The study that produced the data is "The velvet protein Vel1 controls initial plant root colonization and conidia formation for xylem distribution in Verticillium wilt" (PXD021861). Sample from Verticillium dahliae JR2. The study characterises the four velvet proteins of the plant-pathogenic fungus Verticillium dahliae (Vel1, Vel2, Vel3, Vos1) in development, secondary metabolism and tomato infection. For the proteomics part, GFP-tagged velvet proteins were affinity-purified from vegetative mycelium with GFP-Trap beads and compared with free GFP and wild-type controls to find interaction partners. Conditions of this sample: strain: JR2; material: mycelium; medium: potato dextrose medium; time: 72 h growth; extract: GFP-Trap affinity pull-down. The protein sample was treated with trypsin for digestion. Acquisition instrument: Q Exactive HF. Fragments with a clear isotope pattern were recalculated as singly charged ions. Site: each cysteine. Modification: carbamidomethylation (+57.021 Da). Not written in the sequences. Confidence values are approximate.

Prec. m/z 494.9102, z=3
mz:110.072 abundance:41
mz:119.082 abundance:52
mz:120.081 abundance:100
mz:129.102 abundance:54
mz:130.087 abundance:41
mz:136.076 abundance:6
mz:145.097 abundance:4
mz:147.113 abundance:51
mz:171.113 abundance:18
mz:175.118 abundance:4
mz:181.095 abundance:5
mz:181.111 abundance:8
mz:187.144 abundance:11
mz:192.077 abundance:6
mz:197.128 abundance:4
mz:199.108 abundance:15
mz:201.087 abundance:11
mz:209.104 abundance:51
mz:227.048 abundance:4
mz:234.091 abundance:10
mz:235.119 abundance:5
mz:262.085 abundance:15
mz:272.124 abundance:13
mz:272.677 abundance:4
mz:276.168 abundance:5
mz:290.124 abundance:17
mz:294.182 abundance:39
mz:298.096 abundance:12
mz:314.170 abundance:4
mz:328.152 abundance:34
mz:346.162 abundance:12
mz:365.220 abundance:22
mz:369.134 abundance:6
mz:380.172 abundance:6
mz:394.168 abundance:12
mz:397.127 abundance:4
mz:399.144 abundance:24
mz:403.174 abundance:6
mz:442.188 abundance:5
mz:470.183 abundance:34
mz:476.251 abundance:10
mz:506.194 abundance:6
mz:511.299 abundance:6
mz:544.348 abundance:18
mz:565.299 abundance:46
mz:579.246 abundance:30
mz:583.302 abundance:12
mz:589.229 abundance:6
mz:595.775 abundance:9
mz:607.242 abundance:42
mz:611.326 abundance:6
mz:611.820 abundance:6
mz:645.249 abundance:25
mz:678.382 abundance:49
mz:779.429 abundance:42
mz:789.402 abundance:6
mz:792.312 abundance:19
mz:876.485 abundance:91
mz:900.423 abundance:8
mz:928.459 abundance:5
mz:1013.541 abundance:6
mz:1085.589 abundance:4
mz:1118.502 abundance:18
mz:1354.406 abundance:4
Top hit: TCHAHPTLAEAFK
Confidence: 0.99
Modified residues: only the fixed ones
Chemical formula: C65H99N19O19S
Calculated monoisotopic mass: 1481.7085 Da
Error: +0.2 ppm
Explained intensity: 77%
Cleavages seen: 10 of 12
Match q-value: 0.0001
Protein match: Dihydrolipoyl dehydrogenase (BJF96_g10033, A0A2J8D0L6)
Location: 483-495
Protein's organism: Verticillium dahliae
Fragment matches: 110.072 [immonium H]; 120.081 [immonium F]; 129.102 [y(1)-H2O]; 130.087 [y(1)-NH3]; 147.113 [y(1)]; 171.113 [int. PT-CO]; 199.108 [int. PT]; 201.087 [int. AE]; 209.104 [int. HA]; 234.091 [a(2)]; 235.119 [int. HP]; 262.085 [b(2)]; 272.124 [int. AEA]; 294.182 [y(2)]; 298.096 [int. CH]; 314.170 [int. LAE]; 346.162 [int. HAH]; 365.220 [y(3)]; 369.134 [int. CHA]; 394.168 [b(7)-H2O++]; 399.144 [b(3)]; 403.174 [b(7)++]; 442.188 [a(4)]; 470.183 [b(4)]; 476.251 [y(4)-H2O]; 506.194 [int. CHAH]; 565.299 [y(5)]; 579.246 [a(5)]; 589.229 [b(5)-H2O]; 607.242 [b(5)]; 611.326 [y(11)++]; 678.382 [y(6)]; 779.429 [y(7)]; 876.485 [y(8)]; 900.423 [b(8)-H2O]; 1013.541 [y(9)]; 1118.502 [b(10)]